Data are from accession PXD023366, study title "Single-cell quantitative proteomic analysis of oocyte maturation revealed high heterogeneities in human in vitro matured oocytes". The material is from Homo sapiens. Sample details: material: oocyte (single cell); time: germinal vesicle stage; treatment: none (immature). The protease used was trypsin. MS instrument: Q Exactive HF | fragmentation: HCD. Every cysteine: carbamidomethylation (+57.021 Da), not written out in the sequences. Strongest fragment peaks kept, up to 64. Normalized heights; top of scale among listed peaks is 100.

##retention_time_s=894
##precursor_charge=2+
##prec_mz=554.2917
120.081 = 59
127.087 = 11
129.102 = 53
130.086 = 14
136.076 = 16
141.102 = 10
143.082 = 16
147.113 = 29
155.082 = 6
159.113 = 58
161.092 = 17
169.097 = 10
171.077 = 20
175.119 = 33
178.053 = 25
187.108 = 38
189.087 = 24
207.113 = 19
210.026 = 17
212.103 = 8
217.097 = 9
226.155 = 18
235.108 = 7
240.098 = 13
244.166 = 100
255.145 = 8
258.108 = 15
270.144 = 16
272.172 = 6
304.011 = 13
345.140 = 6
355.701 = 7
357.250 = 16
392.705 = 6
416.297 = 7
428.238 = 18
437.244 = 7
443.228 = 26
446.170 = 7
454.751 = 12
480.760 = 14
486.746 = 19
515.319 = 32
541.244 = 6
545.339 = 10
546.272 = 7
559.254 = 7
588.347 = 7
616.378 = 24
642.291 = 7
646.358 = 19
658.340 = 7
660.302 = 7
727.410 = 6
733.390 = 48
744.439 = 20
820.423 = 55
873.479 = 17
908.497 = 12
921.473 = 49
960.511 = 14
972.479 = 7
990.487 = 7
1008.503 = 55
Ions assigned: y(1) = 147.113, y(2) = 244.166, y(3) = 357.250, y(5) = 515.319, y(6) = 646.358, y(7) = 733.390, y(8) = 820.423, y(9) = 921.473, y(10) = 1008.503, b(2) = 187.108, y(1)-H2O = 129.102, y(1)-NH3 = 130.086, y(2)-H2O = 226.155, y(10)-H2O = 990.487, b(2)-H2O = 169.097, b(3)-H2O = 270.144, a(2) = 159.113, int ST-CO = 161.092, int ST-H2O = 171.077, int ST = 189.087
Putative peptide: VSTSSMGTLPK
Certainty: 0.99
PTMs: none | Molecular formula: C46H82N12O17S | Matched intensity: 54% | Cleavages seen: 9 of 10 | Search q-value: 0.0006 | Protein match: Hydroxymethylglutaryl-CoA lyase, mitochondrial (HMGCL, P35914) | Measured neutral mass: 1106.569 Da | Cleavage: one end was not made by the enzyme | Order not fixed by the main ion series: G7-T8